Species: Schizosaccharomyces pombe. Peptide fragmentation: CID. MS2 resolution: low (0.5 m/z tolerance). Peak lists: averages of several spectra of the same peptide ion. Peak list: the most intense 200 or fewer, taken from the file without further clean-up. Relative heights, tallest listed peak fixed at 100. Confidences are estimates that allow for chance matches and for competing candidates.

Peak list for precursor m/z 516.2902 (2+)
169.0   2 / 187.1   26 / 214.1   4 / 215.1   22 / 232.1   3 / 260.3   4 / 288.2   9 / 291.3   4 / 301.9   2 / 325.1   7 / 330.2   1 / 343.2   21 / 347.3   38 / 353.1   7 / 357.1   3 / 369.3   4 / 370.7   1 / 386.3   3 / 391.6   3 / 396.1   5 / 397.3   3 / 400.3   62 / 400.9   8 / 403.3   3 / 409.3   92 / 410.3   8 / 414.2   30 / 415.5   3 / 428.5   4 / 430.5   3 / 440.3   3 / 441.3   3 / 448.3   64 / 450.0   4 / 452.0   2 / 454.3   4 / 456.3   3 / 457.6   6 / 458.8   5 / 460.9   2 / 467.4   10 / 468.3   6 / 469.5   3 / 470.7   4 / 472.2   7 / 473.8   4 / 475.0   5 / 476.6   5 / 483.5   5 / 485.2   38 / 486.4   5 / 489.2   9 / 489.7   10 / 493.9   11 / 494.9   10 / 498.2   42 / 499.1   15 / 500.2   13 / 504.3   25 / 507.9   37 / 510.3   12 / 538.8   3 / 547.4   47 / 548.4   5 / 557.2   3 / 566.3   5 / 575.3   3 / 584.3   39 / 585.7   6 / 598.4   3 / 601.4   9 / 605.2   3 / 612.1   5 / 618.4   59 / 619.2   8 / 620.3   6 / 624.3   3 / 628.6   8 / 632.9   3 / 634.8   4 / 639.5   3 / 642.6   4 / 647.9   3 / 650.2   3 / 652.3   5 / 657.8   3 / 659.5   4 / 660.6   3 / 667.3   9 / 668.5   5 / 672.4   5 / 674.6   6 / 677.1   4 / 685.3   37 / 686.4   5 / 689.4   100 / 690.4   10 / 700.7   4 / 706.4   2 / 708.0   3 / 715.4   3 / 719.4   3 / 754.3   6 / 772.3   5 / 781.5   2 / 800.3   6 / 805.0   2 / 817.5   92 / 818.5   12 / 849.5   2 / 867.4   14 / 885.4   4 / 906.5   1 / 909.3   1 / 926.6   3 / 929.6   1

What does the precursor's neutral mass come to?
1030.566 Da; that is (m/z − 1.00728) times 2.

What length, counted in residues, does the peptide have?
The peptide is 10 residues long.

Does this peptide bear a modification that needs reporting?
No, none.

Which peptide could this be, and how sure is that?
#1 DVQAAVTSIK (confidence 0.99)

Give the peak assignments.
187.1 (a2); 215.1 (b2); 260.3 (y2); 325.1 (b3-H2O); 330.2 (y3-NH3); 343.2 (b3); 347.3 (y3); 386.3 (a4); 396.1 (b4-H2O); 409.3 (y8^2); 414.2 (b4); 448.3 (y4); 485.2 (b5); 486.4 (b5 13C); 547.4 (y5); 548.4 (y5 13C); 566.3 (b6-H2O); 584.3 (b6); 601.4 (y6-NH3); 618.4 (y6); 667.3 (b7-H2O); 672.4 (y7-NH3); 685.3 (b7); 686.4 (b7 13C); 689.4 (y7); 690.4 (y7 13C); 772.3 (b8); 817.5 (y8); 818.5 (y8 13C); 867.4 (b9-H2O); 885.4 (b9)

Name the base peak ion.
m/z 689.4 is assigned as y7, that is, the last 7 residues (AAVTSIK), charge 1+.

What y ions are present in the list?
y2, y3, y4, y5, y6, y7 and y8.